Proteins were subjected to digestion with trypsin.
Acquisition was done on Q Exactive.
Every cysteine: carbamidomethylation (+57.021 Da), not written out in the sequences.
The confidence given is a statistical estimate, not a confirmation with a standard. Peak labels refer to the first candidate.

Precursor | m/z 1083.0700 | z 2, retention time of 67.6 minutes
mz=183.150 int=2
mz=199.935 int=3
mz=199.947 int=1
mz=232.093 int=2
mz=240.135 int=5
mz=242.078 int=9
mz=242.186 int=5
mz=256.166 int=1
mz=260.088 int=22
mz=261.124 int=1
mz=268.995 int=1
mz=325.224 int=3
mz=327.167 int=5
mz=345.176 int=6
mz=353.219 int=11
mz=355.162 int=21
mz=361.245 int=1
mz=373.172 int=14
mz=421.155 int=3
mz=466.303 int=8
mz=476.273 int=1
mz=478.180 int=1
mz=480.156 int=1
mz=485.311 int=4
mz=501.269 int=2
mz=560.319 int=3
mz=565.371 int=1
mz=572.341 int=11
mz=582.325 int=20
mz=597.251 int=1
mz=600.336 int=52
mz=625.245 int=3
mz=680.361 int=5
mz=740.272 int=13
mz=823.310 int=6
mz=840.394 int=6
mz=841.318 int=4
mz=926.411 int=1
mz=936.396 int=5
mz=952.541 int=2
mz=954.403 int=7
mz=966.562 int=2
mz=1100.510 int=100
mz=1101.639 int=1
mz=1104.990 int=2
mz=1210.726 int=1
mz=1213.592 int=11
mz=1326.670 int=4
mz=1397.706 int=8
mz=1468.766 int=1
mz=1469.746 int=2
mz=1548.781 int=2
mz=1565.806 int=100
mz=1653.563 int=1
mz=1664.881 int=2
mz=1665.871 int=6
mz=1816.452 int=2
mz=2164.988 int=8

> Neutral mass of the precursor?
M = (m/z − 1.00728) × 2 = 2164.125 Da.

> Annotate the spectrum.
361.245	y3
476.273	y4
680.361	y6
840.394	y7
1100.510	y9
1213.592	y10
1326.670	y11
1397.706	y12
1565.806	y14
1664.881	y15
260.088	b3
373.172	b4
501.269	b5
600.336	b6
952.541	b10
242.186	y2-H2O
1548.781	y14-NH3
242.078	b3-H2O
355.162	b4-H2O
582.325	b6-H2O
232.093	a3
345.176	a4
572.341	a6
240.135	internal PAA
256.166	internal AAL
261.124	internal PY
325.224	internal KVP
353.219	internal PAAL
421.155	internal PYC
466.303	internal PAALI
478.180	internal PYCG
480.156	internal CGFD
625.245	internal PYCGF
740.272	internal PYCGFD

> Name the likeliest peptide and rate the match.
DGSIKVPAALIPYCGFDTIK, 99%

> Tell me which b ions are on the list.
b3, b4, b5, b6 and b10.

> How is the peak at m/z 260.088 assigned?
It is b3 at m/z 260.088: the first 3 residues (DGS), charge 1+.

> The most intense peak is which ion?
m/z 1100.510 is labelled y9, which refers to the last 9 residues (PYCGFDTIK), charge 1+.

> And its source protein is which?
Serine--tRNA ligase (serS, A0A0B7GRK3, Treponema phagedenis), residues 407 to 426.